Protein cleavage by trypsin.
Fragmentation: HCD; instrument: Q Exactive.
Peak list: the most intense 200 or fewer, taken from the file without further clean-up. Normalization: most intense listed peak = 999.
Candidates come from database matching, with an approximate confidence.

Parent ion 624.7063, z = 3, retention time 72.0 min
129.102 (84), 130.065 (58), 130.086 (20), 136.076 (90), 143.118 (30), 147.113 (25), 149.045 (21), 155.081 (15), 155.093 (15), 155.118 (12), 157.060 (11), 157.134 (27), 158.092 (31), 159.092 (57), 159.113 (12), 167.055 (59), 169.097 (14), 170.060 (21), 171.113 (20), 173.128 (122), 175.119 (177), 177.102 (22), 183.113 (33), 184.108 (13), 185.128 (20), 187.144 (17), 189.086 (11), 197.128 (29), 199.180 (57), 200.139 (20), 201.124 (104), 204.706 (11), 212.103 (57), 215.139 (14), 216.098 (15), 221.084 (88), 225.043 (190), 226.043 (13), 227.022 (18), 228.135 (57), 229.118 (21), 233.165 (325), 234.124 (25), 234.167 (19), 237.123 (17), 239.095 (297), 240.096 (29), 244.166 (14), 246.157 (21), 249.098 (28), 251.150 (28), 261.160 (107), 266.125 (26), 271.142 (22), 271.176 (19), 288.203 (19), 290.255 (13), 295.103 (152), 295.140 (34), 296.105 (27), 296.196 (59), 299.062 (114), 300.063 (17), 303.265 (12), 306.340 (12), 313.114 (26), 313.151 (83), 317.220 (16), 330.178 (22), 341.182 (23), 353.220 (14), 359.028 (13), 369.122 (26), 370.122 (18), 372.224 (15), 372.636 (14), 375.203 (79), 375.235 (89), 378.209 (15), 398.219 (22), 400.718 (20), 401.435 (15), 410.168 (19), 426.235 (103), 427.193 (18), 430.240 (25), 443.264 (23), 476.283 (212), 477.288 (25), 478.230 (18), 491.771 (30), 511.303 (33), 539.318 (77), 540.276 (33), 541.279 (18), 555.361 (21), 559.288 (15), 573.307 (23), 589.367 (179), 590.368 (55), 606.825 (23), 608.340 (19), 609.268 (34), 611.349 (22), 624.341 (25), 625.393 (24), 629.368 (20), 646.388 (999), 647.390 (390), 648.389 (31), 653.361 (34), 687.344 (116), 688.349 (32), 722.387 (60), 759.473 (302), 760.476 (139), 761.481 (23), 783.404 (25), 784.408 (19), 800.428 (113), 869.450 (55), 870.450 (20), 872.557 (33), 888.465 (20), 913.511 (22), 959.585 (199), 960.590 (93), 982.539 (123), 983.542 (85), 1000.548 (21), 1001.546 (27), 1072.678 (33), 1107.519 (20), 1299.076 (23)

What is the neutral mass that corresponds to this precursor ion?
First m/z − 1.00728, then × 3: 1871.097 Da.

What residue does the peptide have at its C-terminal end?
Residue: arginine (R).

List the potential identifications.
FINPSQLISILGITSLR 0.99

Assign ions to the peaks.
143.118 = internal-LG-CO; 158.092 = y1-NH3; 171.113 = internal-LG; 173.128 = internal-IS-CO; 175.119 = y1; 183.113 = internal-IS-H2O; 184.108 = internal-NP-CO; 187.144 = internal-IT-CO; 189.086 = internal-TS; 197.128 = internal-IT-H2O; 200.139 = internal-IN-CO; 201.124 = internal-IS; 212.103 = internal-NP; 215.139 = internal-IT; 216.098 = internal-SQ; 228.135 = internal-IN; 233.165 = a2; 234.167 = a2 13C; 261.160 = b2; 271.176 = y2-NH3; 288.203 = y2; 295.140 = internal-PSQ-H2O; 313.151 = internal-PSQ; 375.203 = b3; 375.235 = y3; 426.235 = internal-PSQL; 427.193 = internal-NPSQ; 476.283 = y4; 477.288 = y4 13C; 539.318 = internal-PSQLI; 559.288 = b5; 589.367 = y5; 590.368 = y5 13C; 646.388 = y6; 647.390 = y6 13C; 648.389 = y6 13C2; 687.344 = b6; 688.349 = b6 13C; 759.473 = y7; 760.476 = y7 13C; 761.481 = y7 13C2; 783.404 = b7-NH3; 784.408 = b7-NH3 13C; 800.428 = b7; 872.557 = y8; 913.511 = b8; 959.585 = y9; 960.590 = y9 13C; 982.539 = b9-H2O; 983.542 = b9-H2O 13C; 1000.548 = b9; 1072.678 = y10

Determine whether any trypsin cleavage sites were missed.
It has none.

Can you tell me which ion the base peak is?
The peak at m/z 646.388 belongs to y6, i.e. the last 6 residues (GITSLR), charge 1+.

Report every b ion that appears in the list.
b2, b3, b5, b6, b7, b8 and b9.

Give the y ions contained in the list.
y1, y2, y3, y4, y5, y6, y7, y8, y9 and y10.